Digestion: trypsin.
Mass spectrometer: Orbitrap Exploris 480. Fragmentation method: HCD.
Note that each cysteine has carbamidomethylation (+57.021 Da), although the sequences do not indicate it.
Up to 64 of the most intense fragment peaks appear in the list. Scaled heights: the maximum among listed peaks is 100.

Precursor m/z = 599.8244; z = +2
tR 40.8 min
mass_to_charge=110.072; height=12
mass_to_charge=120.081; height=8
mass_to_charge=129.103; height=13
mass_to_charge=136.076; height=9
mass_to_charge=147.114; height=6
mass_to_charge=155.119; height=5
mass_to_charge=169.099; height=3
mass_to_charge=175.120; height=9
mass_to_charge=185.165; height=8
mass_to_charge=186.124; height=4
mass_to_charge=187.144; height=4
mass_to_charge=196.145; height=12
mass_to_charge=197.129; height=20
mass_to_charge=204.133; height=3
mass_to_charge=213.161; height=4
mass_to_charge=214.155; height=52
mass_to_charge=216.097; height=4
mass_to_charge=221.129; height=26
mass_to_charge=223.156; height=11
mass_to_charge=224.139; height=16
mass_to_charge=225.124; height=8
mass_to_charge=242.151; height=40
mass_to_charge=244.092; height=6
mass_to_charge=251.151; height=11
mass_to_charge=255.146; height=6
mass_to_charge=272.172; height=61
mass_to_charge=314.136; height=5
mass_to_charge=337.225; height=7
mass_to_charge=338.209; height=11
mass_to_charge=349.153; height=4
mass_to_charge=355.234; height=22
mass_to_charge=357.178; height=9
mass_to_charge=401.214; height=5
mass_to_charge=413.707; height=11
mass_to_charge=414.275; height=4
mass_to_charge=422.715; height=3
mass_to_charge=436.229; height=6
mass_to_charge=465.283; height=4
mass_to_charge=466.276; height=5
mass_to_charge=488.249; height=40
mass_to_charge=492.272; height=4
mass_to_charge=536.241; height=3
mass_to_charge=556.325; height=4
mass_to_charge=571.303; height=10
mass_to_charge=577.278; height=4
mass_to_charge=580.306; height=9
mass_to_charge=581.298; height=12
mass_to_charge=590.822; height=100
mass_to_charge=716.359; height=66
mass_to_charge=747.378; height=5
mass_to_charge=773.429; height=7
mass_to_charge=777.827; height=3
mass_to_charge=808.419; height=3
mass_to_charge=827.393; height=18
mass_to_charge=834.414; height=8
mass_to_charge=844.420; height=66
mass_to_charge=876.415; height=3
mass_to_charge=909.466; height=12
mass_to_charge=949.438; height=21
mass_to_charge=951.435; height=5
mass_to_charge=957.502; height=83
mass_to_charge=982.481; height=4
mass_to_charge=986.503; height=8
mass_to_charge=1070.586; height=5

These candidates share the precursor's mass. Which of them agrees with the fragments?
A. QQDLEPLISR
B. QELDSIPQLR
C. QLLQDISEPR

C.

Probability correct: 99%
Interpreted peaks: 175.120 is y1; 272.172 is y2; 401.214 is y3; 488.249 is y4; 716.359 is y6; 844.420 is y7; 422.715 is y7++; 957.502 is y8; 1070.586 is y9; 242.151 is b2; 355.234 is b3; 255.146 is y2-NH3; 827.393 is y7-NH3; 413.707 is y7-H2O++; 224.139 is b2-H2O; 225.124 is b2-NH3; 337.225 is b3-H2O; 338.209 is b3-NH3; 465.283 is b4-H2O; 580.306 is b5-H2O; 581.298 is b5-NH3; 909.466 is b8-H2O; 214.155 is a2; 590.822 is parent-H2O++; 216.097 is QD-CO internal; 244.092 is QD internal; 314.136 is SEP internal; 357.178 is LQD internal